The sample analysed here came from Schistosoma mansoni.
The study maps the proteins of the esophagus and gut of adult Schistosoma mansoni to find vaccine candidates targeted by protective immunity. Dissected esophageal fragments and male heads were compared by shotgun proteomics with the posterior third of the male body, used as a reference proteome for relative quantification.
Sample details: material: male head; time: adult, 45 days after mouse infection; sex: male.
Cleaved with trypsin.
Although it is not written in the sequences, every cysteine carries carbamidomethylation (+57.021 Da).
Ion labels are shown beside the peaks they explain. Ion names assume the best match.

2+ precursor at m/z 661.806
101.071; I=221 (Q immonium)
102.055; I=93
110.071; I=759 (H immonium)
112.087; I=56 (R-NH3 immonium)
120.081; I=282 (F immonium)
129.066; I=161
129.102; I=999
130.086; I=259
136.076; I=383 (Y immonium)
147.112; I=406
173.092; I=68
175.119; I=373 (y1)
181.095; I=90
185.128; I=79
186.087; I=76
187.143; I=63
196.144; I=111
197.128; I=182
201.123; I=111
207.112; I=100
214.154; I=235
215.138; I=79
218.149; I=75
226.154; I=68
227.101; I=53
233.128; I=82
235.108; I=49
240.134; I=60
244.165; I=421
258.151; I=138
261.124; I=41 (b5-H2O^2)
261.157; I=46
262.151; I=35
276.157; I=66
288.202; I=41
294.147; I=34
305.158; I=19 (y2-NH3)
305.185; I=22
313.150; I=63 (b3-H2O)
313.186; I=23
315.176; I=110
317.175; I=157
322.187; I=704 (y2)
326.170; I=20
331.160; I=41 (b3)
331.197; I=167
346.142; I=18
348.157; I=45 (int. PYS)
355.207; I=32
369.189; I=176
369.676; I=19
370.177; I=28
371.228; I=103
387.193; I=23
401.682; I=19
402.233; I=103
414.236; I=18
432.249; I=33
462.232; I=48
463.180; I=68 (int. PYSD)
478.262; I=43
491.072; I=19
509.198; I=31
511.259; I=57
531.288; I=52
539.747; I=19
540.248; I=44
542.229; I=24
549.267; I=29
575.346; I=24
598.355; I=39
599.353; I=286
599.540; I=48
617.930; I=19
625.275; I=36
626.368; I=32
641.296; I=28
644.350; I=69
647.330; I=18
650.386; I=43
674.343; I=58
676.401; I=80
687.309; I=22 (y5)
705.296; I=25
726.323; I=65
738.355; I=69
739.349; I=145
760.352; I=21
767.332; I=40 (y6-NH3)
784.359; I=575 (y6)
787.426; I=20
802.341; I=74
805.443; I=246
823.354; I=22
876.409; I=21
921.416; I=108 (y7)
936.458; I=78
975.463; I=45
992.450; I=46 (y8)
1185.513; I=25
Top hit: TTQAHPYSDFR
Confidence in the match: 0.99
Competing matches: -
Modifications: none | Theoretical neutral mass: 1321.6051 Da | Precursor neutral mass: 1321.597 Da | Residues the ladder does not order: T1-Q3, Y7-D9